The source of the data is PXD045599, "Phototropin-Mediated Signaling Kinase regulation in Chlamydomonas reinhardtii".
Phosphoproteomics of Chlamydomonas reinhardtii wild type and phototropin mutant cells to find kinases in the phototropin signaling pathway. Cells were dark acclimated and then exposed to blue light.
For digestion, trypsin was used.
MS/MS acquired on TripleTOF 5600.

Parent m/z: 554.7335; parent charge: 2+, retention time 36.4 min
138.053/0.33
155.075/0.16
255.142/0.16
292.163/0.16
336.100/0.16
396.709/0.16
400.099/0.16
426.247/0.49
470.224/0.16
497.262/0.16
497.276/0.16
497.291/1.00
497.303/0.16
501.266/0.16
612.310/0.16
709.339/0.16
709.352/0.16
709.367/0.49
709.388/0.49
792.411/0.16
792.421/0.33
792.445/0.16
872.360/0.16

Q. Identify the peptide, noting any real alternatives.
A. AM[Oxidation]T[Phospho]PDAPGPR
ID confidence: 99%

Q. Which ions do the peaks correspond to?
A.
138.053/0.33 unassigned
155.075/0.16 unassigned
255.142/0.16 y2-NH3
292.163/0.16 unassigned
336.100/0.16 unassigned
396.709/0.16 y8-H3PO4 2+
400.099/0.16 b3
426.247/0.49 y4
470.224/0.16 y9-H3PO4 2+
497.262/0.16 unassigned
497.276/0.16 y5
497.291/1.00 unassigned
497.303/0.16 unassigned
501.266/0.16 unassigned
612.310/0.16 y6
709.339/0.16 unassigned
709.352/0.16 unassigned
709.367/0.49 y7
709.388/0.49 unassigned
792.411/0.16 y8-H3PO4
792.421/0.33 unassigned
792.445/0.16 unassigned
872.360/0.16 y8-H2O

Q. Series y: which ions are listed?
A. y4, y5, y6 and y7.

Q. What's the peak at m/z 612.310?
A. The peak at m/z 612.310 is assigned to y6, which represents the last 6 residues (DAPGPR), charge 1+.